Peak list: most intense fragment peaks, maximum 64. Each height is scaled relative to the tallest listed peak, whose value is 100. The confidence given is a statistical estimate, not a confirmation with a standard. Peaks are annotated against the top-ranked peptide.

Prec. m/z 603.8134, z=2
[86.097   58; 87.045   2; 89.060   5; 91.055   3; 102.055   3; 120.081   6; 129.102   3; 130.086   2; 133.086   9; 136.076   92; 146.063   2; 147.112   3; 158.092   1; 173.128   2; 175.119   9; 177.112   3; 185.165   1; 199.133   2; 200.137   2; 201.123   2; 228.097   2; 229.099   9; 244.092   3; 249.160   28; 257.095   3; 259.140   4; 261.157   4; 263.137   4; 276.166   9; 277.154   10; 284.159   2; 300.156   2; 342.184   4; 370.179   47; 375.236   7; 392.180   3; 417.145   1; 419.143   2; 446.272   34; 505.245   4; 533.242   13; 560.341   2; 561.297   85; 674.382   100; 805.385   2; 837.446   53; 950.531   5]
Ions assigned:
* 175.119 = y1 +R
* 276.166 = y2 +T
* 375.236 = y3 +V
* 446.272 = y4 +A
* 561.297 = y5 +D
* 674.382 = y6 +I
* 837.446 = y7 +Y
* 950.531 = y8 +L
* 257.095 = b2 +C(pyrocam)I
* 370.179 = b3 +L
* 533.242 = b4 +Y
* 158.092 = y1-NH3
* 259.140 = y2-NH3
* 229.099 = a2
* 342.184 = a3
* 505.245 = a4
* 173.128 = int VT-CO
* 201.123 = int VT
* 249.160 = int LY-CO
* 277.154 = int LY
* 300.156 = int IDA
* 392.180 = int YID
* 86.097 = L/I immonium
* 136.076 = Y immonium
Top candidate: C(pyrocam)ILYIDAVTR
Conf.: favoured
Observed mass: 1205.612 Da

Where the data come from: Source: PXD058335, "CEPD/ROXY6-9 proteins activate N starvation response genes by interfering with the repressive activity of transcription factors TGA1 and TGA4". Source species: Arabidopsis thaliana. Sample conditions: strain: Col-0; material: root; treatment: biotin 150 µM, 1 h; extract: streptavidin pull-down of biotinylated proteins. Enzyme: trypsin. Mass spectrometer used: Q Exactive HF. These are deconvoluted peaks, so an ion of higher charge, the precursor included, can appear at its 1+ m/z.